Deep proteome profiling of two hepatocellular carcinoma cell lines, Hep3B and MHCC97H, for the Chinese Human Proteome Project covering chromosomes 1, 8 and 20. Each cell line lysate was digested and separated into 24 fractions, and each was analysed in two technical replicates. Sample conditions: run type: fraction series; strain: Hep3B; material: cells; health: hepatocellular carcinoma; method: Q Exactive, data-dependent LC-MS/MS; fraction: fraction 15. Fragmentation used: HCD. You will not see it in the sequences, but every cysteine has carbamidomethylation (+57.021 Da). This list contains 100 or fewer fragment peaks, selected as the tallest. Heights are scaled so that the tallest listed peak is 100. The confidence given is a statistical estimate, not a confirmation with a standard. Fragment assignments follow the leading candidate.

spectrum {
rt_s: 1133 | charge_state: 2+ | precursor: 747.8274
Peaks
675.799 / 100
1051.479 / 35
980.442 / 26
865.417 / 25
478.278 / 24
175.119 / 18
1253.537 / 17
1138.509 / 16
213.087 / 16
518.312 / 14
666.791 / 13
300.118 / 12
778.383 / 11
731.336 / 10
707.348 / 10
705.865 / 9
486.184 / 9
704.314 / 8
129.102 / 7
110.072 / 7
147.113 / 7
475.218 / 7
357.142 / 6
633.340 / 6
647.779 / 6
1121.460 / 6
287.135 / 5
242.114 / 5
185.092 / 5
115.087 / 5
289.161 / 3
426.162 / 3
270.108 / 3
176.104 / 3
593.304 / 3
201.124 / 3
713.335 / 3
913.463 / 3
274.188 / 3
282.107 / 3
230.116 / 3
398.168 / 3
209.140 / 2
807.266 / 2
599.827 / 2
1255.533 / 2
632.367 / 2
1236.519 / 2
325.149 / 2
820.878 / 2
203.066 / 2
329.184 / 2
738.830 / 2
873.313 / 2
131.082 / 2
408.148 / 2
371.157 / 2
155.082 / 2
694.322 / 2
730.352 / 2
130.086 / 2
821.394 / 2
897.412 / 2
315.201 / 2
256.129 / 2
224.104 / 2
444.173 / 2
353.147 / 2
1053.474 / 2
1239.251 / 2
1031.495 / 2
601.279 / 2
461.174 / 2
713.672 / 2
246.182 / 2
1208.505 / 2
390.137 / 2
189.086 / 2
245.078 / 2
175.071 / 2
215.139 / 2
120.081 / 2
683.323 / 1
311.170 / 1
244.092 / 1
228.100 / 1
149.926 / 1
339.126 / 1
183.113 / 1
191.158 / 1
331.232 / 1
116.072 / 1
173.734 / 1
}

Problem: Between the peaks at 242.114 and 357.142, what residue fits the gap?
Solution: The step is 115.028; asparagine (N) with deamidation has residue mass 115.027 and matches it.

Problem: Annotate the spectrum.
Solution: y1 = 175.119 | y2 = 274.188 | y4 = 478.278 | y5 = 593.304 | y6 = 707.348 | y7 = 778.383 | y8 = 865.417 | y9 = 980.442 | y10 = 1051.479 | y11 = 1138.509 | y12 = 1253.537 | y13++ = 675.799 | y14++ = 704.314 | b3 = 242.114 | b4 = 357.142 | b5 = 444.173 | y12-NH3 = 1236.519 | y13-H2O++ = 666.791 | b3-H2O = 224.104 | b4-H2O = 339.126 | b5-H2O = 426.162 | precursor-H2O++ = 738.830 | internal GP = 155.082 | internal N[Deamidated]S-CO = 175.071 | internal PN[Deamidated]-CO = 185.092 | internal N[Deamidated]S = 203.066 | internal PN[Deamidated] = 213.087 | internal GPN[Deamidated] = 270.108 | internal PN[Deamidated]S-H2O = 282.107 | internal PN[Deamidated]S = 300.118 | internal PN[Deamidated]SA = 371.157 | internal PN[Deamidated]SAD = 486.184 | immonium F = 120.081

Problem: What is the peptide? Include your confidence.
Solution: SGPN[Deamidated]SADSANDGFVR
Reliability: confident, 99%

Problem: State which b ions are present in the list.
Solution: b3, b4 and b5.

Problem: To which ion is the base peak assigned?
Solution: m/z 675.799 corresponds to y13++, i.e. the last 13 residues (PNSADSANDGFVR), charge 2+.